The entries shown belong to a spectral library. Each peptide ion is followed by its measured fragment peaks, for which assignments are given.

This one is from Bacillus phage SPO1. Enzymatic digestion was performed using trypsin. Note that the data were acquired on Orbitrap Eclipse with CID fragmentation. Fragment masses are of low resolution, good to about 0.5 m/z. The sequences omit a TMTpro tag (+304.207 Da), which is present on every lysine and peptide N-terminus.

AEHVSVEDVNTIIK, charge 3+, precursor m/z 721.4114
414.63: 1.8
449.94: 1.9
451.14: 32.7 y1
452.07: 6.4 y1 isotope
455.06: 2.3
474.81: 2.5
528.69: 2.3
529.17: 2.6
552.57: 1.7
562.92: 6.6
564.13: 95.4 y2
565.17: 19.4 y2 isotope
566.04: 2.8
566.92: 1.8
570.61: 4.4
571.16: 2.4
585.54: 1.8
585.95: 8.6
586.49: 12.6 b8 2+
591.48: 2.0
604.93: 2.6
613.67: 1.7
621.40: 3.7
622.13: 4.2
623.48: 1.9
625.03: 2.1
635.52: 28.8 b9 2+
636.15: 12.4
637.13: 2.0
650.10: 1.8
653.54: 2.9
655.33: 1.8
672.22: 1.9
676.17: 2.6
677.19: 15.7 y3
678.05: 1.7 y3 isotope
678.52: 1.9
680.76: 2.2
681.36: 2.7
684.80: 2.5
691.85: 3.4
692.67: 25.7 b10 2+
693.32: 2.3
694.24: 2.4
699.12: 2.3
700.01: 6.9
703.28: 7.7
705.27: 4.1
706.37: 2.7
707.41: 2.3
709.43: 7.3
711.87: 2.1
712.48: 2.4
724.91: 2.4
734.00: 15.1 b11-H2O 2+
734.56: 11.0
738.14: 2.0
741.21: 2.5 b4
743.29: 42.0 b11 2+
759.79: 2.2
761.35: 2.9
766.92: 1.9
776.92: 7.3
777.71: 7.0
778.43: 6.6 y4
782.22: 2.0
785.58: 2.0
786.12: 2.8
790.82: 100.0 b12-H2O 2+
791.95: 1.9
792.34: 2.3
794.75: 1.8
795.26: 1.9
795.86: 2.8
796.60: 1.9
797.19: 1.9
798.34: 3.7
799.79: 83.9 b12 2+
800.95: 2.4
828.95: 1.8
846.81: 3.3
847.31: 3.9
847.94: 2.0
848.96: 2.3
856.28: 50.0 b13 2+
857.52: 3.5
874.20: 3.2
874.75: 1.9
875.87: 2.2
879.02: 1.9
892.23: 15.3 y5
893.32: 2.7 y5 isotope
903.06: 1.9
908.88: 1.8
973.60: 2.7
1003.08: 4.6
1024.13: 1.8
1032.12: 2.1
1171.04: 2.1
1270.19: 2.4
Estimated probability: 95%

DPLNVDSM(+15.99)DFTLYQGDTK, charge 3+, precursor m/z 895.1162
388.20: 2.5
405.04: 1.7
420.11: 7.1 b1
450.69: 1.6
451.43: 18.3
464.01: 1.6
499.37: 3.9
508.22: 4.6 y6 2+
516.01: 1.6
537.52: 1.6
552.11: 15.3 y2
553.11: 3.6 y2 isotope
615.46: 3.3
630.15: 4.6 b3
630.96: 2.3 b3 isotope
649.18: 5.5 y3-H2O
650.68: 18.6
654.20: 3.4 b9 2+
654.99: 1.7
667.08: 8.6 y3
668.07: 3.4 y3 isotope
705.60: 1.9
706.17: 9.8 y4-H2O
707.11: 4.0
724.08: 39.4 y4
725.12: 12.3 y4 isotope
726.09: 2.6
727.96: 19.9 b10 2+
743.97: 5.5 b4
744.86: 1.8 b4 isotope
759.99: 1.8
769.52: 29.1 b11-H2O 2+ or b11-NH3 2+
778.26: 21.1 b11 2+
779.14: 4.1
784.36: 1.7
812.24: 2.4
814.92: 1.6
816.83: 1.8
826.02: 100.0 b12-H2O 2+ or b5-NH3
827.22: 4.4
834.81: 24.8 b12 2+
835.64: 5.4
842.08: 2.3
843.11: 12.6 b5
844.13: 5.6 b5 isotope
845.09: 1.9
847.22: 2.5
852.18: 19.6 y5
853.27: 10.1 y5 isotope
854.30: 2.3
862.52: 1.8
863.49: 6.1 y12 2+
867.39: 2.2
868.11: 5.5
868.94: 2.1
872.91: 2.0
874.69: 2.9
877.33: 4.4
883.29: 24.2
907.80: 2.2
916.52: 36.1 b13 2+
917.50: 4.2
920.62: 2.4 y13 2+
921.22: 1.6
958.31: 5.1 b6
959.31: 1.8 b6 isotope
971.57: 1.9
980.49: 9.9 b14 2+
981.22: 5.2
997.10: 2.8
998.23: 3.8 y6-NH3
999.25: 1.7 y6-NH3 isotope
1000.30: 1.7
1008.86: 14.1 b15 2+
1009.75: 10.7
1015.06: 19.2 y6
1016.33: 16.0
1045.28: 1.6
1066.74: 6.9
1107.98: 1.8
1108.50: 3.1
1117.17: 36.6 b17 2+
1118.29: 5.3
1123.87: 3.0
1128.13: 4.2
1129.13: 2.8
1132.53: 1.9
1192.57: 4.7
1229.25: 3.3 y8
1229.98: 2.5
1307.32: 1.6 b9
1454.26: 3.9 b10
1455.17: 3.4 b10 isotope
1555.23: 3.8
1556.23: 3.7
1557.12: 1.7
1668.20: 6.5
1669.18: 6.8
1670.16: 1.7
1832.26: 4.3
Estimated probability: 99%

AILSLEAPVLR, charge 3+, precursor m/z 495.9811
165.78: 4.0
175.02: 4.1 y1
186.91: 3.3
242.59: 5.0
244.02: 6.8
278.12: 9.6 y5 2+
320.04: 3.2
329.92: 4.3
336.07: 7.0
339.76: 3.6
343.11: 3.9
345.21: 11.2 b4 2+
372.79: 3.9
375.27: 4.6
376.92: 4.2
378.61: 7.2
387.44: 4.8
388.77: 4.3
392.17: 7.7
392.65: 75.6 b5-H2O 2+
393.21: 7.5
395.02: 4.6
399.03: 7.1
399.58: 5.6
400.09: 3.6
401.59: 30.1 b5 2+
413.67: 3.3
416.49: 3.4
420.82: 3.2
422.14: 6.5
424.34: 3.5
431.01: 10.2
431.57: 3.6
434.94: 3.9
439.06: 6.1
442.71: 26.5 y8 2+
446.20: 8.8
448.02: 3.7
450.23: 6.8
451.10: 9.0
452.12: 9.4
457.17: 4.7
459.73: 12.7
460.38: 7.7
465.56: 4.0
466.07: 80.6 b6 2+ or y4-H2O
466.69: 6.4
467.81: 10.8
473.39: 5.1
474.03: 6.4
476.19: 5.5
477.89: 56.1
478.83: 7.4
479.78: 3.7
480.90: 5.3
481.47: 5.6
482.27: 4.5
483.69: 4.8
484.15: 73.2 y4
484.90: 9.4
485.38: 6.0
487.03: 24.1
487.80: 5.3
488.94: 6.5
500.32: 5.2
501.63: 100.0 b7 2+
502.61: 3.6
510.26: 4.1
533.59: 3.2
539.36: 3.3
549.51: 3.2
555.32: 46.0 y5
573.23: 3.7
599.81: 4.4
602.04: 13.6 b3
602.92: 5.3 b3 isotope
620.04: 3.5
647.24: 3.8
669.87: 4.1
671.24: 22.9 b4-H2O
684.16: 59.8 y6
685.12: 14.4 y6 isotope
688.41: 3.4
689.16: 13.3 b4
690.27: 6.9 b4 isotope
694.33: 7.9
699.12: 6.0
747.02: 5.4
797.20: 4.6 y7
797.94: 5.5
803.42: 5.7
803.98: 7.2
804.92: 3.3
807.78: 3.6
876.53: 3.4
876.95: 10.2
877.83: 6.8
878.42: 4.5
884.18: 3.3
931.02: 4.2
Estimated probability: 99%